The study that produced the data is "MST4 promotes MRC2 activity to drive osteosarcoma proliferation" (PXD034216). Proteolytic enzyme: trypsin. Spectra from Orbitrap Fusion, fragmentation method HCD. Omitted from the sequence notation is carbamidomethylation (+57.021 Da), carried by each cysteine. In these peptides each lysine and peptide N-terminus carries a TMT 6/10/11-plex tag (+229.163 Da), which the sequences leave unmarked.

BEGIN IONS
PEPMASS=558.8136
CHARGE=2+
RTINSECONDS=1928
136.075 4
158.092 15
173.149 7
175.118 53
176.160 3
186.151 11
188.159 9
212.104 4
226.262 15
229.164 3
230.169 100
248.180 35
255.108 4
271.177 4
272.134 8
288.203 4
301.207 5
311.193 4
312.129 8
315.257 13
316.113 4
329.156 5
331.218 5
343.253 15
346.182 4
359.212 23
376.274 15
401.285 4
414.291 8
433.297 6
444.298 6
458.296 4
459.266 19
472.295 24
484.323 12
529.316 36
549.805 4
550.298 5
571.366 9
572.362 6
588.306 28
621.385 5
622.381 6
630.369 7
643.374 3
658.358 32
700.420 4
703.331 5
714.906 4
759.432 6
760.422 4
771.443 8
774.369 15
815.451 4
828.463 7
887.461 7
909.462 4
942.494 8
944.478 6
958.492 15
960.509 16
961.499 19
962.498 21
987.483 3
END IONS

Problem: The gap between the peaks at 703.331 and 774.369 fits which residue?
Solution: The spacing of 71.038 matches alanine (A), whose residue mass is 71.037.

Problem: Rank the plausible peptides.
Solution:
  IADELGNR, 99%

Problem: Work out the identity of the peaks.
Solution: 158.092 -> y1-NH3, 175.118 -> y1, 230.169 -> intact tag, 272.134 -> y2-NH3, 315.257 -> a1, 316.113 -> int ADE, 329.156 -> y3-NH3, 343.253 -> b1, 346.182 -> y3, 414.291 -> b2, 459.266 -> y4, 529.316 -> b3, 549.805 -> p-H2O²⁺, 550.298 -> p-NH3²⁺, 588.306 -> y5, 658.358 -> b4, 703.331 -> y6, 771.443 -> b5, 774.369 -> y7, 828.463 -> b6, 942.494 -> b7

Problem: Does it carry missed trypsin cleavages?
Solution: Missed sites: 0.

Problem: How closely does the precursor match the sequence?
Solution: The computed m/z is 558.8142; the error is therefore -1.0 ppm.

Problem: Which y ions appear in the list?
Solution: y1, y3, y4, y5, y6 and y7.

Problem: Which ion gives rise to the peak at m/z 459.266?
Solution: The ion y4 gives the peak at m/z 459.266; it corresponds to the last 4 residues (LGNR), charge 1+.